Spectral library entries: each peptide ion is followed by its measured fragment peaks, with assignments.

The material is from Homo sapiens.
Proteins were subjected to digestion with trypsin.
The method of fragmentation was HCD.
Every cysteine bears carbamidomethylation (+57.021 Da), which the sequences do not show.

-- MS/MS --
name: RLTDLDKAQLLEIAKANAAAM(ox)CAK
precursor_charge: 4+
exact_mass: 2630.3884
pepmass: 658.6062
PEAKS
[642.855,100] (p-CH4SO^4+ isotope)
[714.377,94] (b6)
[643.105,63] (p-CH4SO^4+ 2nd isotope)
[923.406,53] (y9)
[739.380,49] (y14^2+)
[486.267,48] (b4)
[642.604,48] (p-CH4SO^4+)
[667.289,45] (y6)
[852.368,44] (y8)
[448.253,39] (b8-H2O^2+)
[738.326,36] (y7)
[457.258,35] (b8^2+)
[698.892,35] (b12^2+)
[596.252,34] (y5)
[842.473,33] (b7)
[577.830,33] (b10^2+)
[795.919,32] (y15^2+)
[599.351,31] (b5)
[654.598,30] (p-NH3^4+ isotope)
[654.349,28] (p-NH3^4+)
[790.953,28] (b14^2+)
[682.836,27] (y13^2+)
[731.406,26]
[521.287,23] (b9^2+)
[674.329,22] (y13-NH3^2+)
[859.406,22] (y9-CH4SO)
[563.832,22]
[755.434,21] (b13^2+)
[618.314,21] (y12^2+)
[594.016,20] (b16^3+)
[603.291,19] (y6-CH4SO)
[895.463,18] (y17^2+)
[788.368,18] (y8-CH4SO)
[707.377,18] (y14-CH4SO^2+)
[588.012,18]
[734.410,17]
[526.254,17] (y10^2+)
[200.139,17] (y2-H2O)
[859.947,16] (y16^2+)
[620.374,15]
[913.510,15] (b8)
[607.313,15]
[200.103,15] (int(AQ))
[561.773,14] (y11^2+)
[634.373,14] (b11^2+)
[378.180,14] (y3)
[638.600,13]
[1051.501,13] (y10)
[763.921,13] (y15-CH4SO^2+)
[525.215,13] (y4)
[226.118,12]
[851.437,11] (y16-NH3^2+)
[356.217,11] (int(LLE))
[195.113,11]
[532.254,11] (y5-CH4SO)
[650.837,11] (y13-CH4SO^2+)
[799.464,10]
[243.134,10] (int(LE))
[313.187,10] (int(AQL))
[512.775,10] (b9-NH3^2+)
[1122.537,10] (y11)
[741.435,9]
[716.049,8] (y20^3+)
[186.087,8] (int(AN))
[569.321,8] (b10-NH3^2+)
[632.367,8] (b17^3+ isotope)
[465.771,8]
[638.349,8]
[646.377,8]
[987.500,8] (y10-CH4SO)
[828.451,8] (y16-CH4SO^2+ isotope)
[855.005,7] (b15^2+)
[512.281,7] (b9-H2O^2+)
[670.393,7]
[477.255,7]
[890.517,7] (b16^2+)
[642.354,7]
[840.419,7]
[227.175,7] (int(LL))
[371.239,7] (b3)
[522.317,7]
[827.948,7] (y16-CH4SO^2+)
[242.150,7] (int(QL))
[215.139,7] (int(LT))
[613.345,7]
[684.893,7]
[654.099,7] (p-H2O^4+)
[655.711,6] (b18^3+)
[863.470,6] (y17-CH4SO^2+)
[269.160,6]
[568.825,6] (b10-H2O^2+)
[427.255,6] (int(LEIA))
[443.261,6]
[632.030,6] (b17^3+)
[673.832,6] (y13-H2O^2+)
[218.150,6] (y2)
[690.385,6] (b12-NH3^2+)
[953.498,6]
[689.888,6] (b12-H2O^2+)
[613.596,6]
Estimated probability: 99%